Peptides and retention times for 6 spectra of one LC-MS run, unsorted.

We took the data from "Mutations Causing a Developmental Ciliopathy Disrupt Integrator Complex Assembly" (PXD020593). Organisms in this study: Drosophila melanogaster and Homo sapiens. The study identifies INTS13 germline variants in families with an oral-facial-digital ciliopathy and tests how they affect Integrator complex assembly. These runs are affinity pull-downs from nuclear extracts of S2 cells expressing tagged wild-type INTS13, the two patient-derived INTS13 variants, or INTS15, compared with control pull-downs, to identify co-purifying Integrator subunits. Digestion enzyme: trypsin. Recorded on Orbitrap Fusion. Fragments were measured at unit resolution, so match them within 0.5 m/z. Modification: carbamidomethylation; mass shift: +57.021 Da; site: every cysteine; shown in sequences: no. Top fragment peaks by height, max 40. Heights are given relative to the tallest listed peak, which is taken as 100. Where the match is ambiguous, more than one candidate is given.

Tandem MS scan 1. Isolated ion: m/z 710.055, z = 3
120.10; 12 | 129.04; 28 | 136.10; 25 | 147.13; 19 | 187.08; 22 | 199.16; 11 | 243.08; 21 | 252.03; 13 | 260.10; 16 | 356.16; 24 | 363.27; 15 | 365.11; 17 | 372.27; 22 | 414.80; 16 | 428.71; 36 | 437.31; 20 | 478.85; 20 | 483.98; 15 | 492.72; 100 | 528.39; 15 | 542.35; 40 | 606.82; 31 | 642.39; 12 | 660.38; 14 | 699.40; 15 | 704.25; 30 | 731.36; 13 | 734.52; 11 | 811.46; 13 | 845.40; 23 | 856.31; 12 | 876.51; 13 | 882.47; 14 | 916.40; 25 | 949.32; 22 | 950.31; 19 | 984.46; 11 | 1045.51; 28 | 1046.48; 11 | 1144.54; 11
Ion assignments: b9^2+ (492.72); b10^2+ (542.35); b8^2+ or b12^3+ (428.71); b11^2+ (606.82); p-H2O^3+ (704.25); y1-H2O (129.04); y10 (1045.51); y9 (916.40); y8 (845.40); b7^2+ (372.27); y2-NH3 (243.08); y1 (147.13); b3 (365.11); y2 (260.10); b13^2+ (699.40); y6 (660.38); y17^2+ (882.47); y7 (731.36); b2 (252.03); b17-H2O^2+ (876.51); b12^2+ or y6-H2O (642.39); b8 (856.31); y11 (1144.54); y10 isotope (1046.48); b9 (984.46)
Best candidate: HNIPHSGLQVEANATSLVLK
Probability correct: 0.99
Other possibilities: none
tR = 20.9 min

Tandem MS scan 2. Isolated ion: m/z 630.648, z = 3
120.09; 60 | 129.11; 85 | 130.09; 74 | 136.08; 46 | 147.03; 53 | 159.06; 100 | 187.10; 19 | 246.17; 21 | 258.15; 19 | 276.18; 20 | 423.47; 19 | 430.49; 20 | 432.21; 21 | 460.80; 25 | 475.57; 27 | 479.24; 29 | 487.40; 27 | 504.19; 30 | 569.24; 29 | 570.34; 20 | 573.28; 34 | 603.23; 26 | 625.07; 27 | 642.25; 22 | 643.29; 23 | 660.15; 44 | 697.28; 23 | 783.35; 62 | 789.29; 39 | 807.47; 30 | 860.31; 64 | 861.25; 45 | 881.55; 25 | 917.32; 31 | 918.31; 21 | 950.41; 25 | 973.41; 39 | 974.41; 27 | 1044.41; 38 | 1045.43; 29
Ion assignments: imm W (159.06); y1-H2O (129.11); y6 (860.31); y1 (147.03); imm Y (136.08); y6 isotope (861.25); b7 (660.15); y7 (973.41); y8 (1044.41); b6 (573.28); b9 (917.32); y8 isotope (1045.43); y4 (569.24); y7^2+ (487.40); y7 isotope (974.41); y15^2+ (881.55); y5 (697.28); b7-H2O (642.25); y2 (246.17); y3 (432.21); b9 isotope (918.31); b8^2+ (423.47)
Best candidate: KDASGNSWALYQHWVK
Probability correct: 0.99
Other possibilities: none
tR = 20.7 min

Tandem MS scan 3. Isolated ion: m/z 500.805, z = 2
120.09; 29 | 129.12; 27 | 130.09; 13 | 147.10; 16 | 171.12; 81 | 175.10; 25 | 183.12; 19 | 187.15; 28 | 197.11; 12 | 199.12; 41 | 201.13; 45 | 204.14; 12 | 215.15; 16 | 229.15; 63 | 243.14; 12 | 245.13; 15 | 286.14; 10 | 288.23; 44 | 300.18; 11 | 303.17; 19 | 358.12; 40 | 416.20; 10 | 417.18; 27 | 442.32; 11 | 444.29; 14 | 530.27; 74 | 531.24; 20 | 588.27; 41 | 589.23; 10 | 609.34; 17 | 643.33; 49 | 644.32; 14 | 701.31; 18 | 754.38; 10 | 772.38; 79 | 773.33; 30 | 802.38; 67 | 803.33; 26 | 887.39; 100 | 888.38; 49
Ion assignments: a2 (171.12); y8 (802.38); b2 (199.12); y6 (588.27); y2-NH3 (187.15); y1-H2O (129.12); y8 isotope (803.33); y5 (531.24); y3 (303.17); y7 (701.31); y1 (147.10); y2 (204.14); y9-H2O^2+ or a5 (442.32); b3 (300.18); y4 (416.20); y6 isotope (589.23); y3-NH3 (286.14)
Best candidate: VVTIGDLVGK
Probability correct: 0.99
Other possibilities: none
tR = 23.8 min

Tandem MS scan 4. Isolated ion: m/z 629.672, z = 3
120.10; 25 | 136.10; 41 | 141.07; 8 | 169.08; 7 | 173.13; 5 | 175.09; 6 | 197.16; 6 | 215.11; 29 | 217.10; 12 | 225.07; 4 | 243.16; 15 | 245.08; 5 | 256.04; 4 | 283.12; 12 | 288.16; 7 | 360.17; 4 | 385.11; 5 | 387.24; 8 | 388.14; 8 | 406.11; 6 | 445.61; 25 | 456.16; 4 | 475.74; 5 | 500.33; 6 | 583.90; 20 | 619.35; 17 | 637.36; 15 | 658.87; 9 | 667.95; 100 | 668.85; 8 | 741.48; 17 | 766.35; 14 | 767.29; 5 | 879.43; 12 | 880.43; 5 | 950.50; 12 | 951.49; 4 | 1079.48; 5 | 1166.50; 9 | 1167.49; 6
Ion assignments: y12^2+ (667.95); imm Y (136.10); a2 (215.11); y12^3+ (445.61); imm F (120.10); y10^2+ (583.90); y11^2+ or y5-H2O (619.35); y13^2+ (741.48); y5 (637.36); b2 (243.16); y6 (766.35); y8 (950.50); y7 or y15^2+ (879.43); y10 (1166.50); y12-H2O^2+ (658.87); b3-H2O (388.14); y3 (387.24); y2 (288.16); y4 (500.33); y10 isotope (1167.49); b3 (406.11); y1 (175.09); y8^2+ (475.74); y9 (1079.48); y6 isotope (767.29); b2-H2O (225.07); y8 isotope (951.49)
Best candidate: ELYFPASEALEHLVLR
Probability correct: 0.99
Other possibilities: none
tR = 33.5 min

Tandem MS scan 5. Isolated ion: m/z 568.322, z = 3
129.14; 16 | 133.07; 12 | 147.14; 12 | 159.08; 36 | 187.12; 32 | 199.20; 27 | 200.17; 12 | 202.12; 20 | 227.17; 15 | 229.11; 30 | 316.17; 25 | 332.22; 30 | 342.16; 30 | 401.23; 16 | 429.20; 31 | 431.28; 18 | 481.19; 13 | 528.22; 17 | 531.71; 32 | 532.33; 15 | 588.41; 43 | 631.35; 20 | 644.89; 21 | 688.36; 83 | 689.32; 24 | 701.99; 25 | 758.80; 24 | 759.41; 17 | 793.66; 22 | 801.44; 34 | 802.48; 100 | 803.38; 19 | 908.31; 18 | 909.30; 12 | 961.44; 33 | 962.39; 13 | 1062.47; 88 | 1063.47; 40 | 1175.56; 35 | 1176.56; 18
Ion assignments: y15^2+ (802.48); y10 (1062.47); y7 (688.36); y11^2+ (588.41); y10 isotope (1063.47); a2 (159.08); y11 (1175.56); y8 (801.44); y9 (961.44); b2 (187.12); y10^2+ (531.71); y3 (332.22); y13^2+ (701.99); y6^2+ (316.17); y14^2+ (758.80); y7 isotope (689.32); y12^2+ (644.89); y6 (631.35); y4 (431.28); y11 isotope (1176.56); b5 (528.22); y8^2+ (401.23); y9^2+ (481.19); y9 isotope (962.39); y1 (147.14)
Best candidate: VSNNLITCLGSLVGKK
Probability correct: 0.99
Other possibilities: none
tR = 27.1 min

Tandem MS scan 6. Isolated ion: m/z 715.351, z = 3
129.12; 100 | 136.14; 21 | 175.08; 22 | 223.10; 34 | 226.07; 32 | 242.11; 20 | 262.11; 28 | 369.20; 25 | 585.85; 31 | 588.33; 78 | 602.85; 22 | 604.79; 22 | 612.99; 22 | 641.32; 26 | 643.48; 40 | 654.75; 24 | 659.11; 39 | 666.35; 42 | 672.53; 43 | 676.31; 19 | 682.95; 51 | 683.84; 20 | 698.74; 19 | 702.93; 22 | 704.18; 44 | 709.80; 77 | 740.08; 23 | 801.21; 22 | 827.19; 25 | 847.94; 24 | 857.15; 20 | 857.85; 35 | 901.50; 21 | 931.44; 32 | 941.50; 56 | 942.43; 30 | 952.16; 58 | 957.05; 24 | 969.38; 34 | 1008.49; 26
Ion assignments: y10^2+ (588.33); y18^2+ (952.16); y8 (941.50); y12^2+ (672.53); b13^2+ (659.11); b10 (969.38); y8 isotope (942.43); y2 (262.11); y19^2+ (1008.49); y5 (641.32); y7 (827.19); y6 (740.08); b8 (801.21); y1 (175.08); b14^2+ (702.93); imm Y (136.14); b2 (242.11)
Best candidate: KLGTGQESPAPHNSVSYESR
Probability correct: 0.99
Other possibilities: none
tR = 11.5 min